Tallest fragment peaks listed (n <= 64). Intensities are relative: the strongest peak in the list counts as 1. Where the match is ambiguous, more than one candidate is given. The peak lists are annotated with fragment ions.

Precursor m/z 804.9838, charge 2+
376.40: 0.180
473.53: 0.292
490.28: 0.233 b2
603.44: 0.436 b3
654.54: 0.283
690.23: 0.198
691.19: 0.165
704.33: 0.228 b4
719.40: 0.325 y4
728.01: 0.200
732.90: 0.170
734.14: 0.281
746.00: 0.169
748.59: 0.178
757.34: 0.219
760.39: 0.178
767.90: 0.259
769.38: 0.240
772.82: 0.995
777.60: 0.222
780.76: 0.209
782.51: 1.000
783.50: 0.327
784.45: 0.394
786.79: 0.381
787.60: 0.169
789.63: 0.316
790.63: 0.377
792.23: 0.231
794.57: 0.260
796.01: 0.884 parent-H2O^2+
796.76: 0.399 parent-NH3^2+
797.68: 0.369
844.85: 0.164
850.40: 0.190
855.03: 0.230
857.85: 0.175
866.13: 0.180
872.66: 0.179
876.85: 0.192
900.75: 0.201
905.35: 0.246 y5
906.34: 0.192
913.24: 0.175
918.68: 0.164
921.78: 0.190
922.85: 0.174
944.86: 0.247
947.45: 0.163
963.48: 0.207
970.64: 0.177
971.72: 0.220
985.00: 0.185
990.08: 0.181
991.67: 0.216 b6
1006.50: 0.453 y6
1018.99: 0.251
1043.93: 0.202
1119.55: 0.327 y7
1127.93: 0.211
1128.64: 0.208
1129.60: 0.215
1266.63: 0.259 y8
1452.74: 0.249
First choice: (+229.16)-LFITWTNQK(+229.16), firm
Intensity explained: 23% | Bond coverage: 6 of 8 | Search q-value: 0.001 | Observed mass: 1607.953 Da

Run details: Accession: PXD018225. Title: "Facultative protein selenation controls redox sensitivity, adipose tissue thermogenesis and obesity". Material from Mus musculus was analysed. Proteins were digested with trypsin. Tandem mass spectra were obtained on LTQ Orbitrap Velos by means of CID fragmentation. Low-resolution MS/MS; allow 0.5 m/z on fragment masses.